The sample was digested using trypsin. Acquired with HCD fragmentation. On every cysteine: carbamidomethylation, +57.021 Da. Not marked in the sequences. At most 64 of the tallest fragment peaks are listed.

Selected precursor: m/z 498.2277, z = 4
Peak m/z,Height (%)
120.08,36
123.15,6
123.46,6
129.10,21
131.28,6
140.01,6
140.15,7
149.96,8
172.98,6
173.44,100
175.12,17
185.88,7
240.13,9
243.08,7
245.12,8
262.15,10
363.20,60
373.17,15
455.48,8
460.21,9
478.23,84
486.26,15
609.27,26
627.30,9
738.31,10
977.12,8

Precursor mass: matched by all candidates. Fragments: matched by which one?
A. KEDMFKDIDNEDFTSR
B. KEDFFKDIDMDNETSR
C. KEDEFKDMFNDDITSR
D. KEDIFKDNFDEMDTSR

Candidate D. b and y ions with a match: 4 for A, 4 for B, 4 for C and 8 for D.

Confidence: very high, 99%
Assigned peaks: 175.12 is y1, 262.15 is y2, 363.20 is y3, 478.23 is y4, 609.27 is y5, 738.31 is y6, 373.17 is b3, 486.26 is b4, 245.12 is y2-NH3, 460.21 is y4-H2O, 240.13 is b2-H2O, 120.08 is immonium F